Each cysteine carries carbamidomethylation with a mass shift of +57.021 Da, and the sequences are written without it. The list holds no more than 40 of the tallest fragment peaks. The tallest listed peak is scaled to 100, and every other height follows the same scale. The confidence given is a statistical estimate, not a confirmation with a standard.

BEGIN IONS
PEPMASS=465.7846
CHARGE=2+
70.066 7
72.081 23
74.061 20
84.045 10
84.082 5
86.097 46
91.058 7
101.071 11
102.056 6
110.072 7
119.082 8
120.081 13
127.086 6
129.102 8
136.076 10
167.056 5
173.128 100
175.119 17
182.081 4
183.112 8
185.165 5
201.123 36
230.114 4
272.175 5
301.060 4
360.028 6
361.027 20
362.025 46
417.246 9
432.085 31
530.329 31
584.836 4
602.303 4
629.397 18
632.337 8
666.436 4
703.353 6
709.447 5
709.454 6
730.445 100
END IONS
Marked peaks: 173.128 a2; 730.445 y6; 86.097 imm L/I; 201.123 b2; 530.329 y4; 72.081 imm V; 74.061 a1; 629.397 y5; 175.119 y1; 84.045 imm E-H2O; 417.246 y3; 183.112 b2-H2O; 102.056 imm E
Peptide matches:
1. TVTVLIER (confidence 99%)
Elemental formula: C41H75N11O13
Precursor mass error: +0.1 ppm
Intensity explained: 63%
Observed mass: 929.555 Da

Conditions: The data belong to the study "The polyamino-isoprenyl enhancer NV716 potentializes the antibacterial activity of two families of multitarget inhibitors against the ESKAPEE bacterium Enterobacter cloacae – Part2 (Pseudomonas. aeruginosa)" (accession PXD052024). Material from Pseudomonas aeruginosa BWHPSA046 was analysed. The sample: strain: PAO1; material: total cell lysate; extract: streptavidin enrichment of desthiobiotin-clicked proteins. Proteins were subjected to digestion with trypsin. Recorded on Q Exactive Plus. These are deconvoluted peaks, so an ion of higher charge, the precursor included, can appear at its 1+ m/z.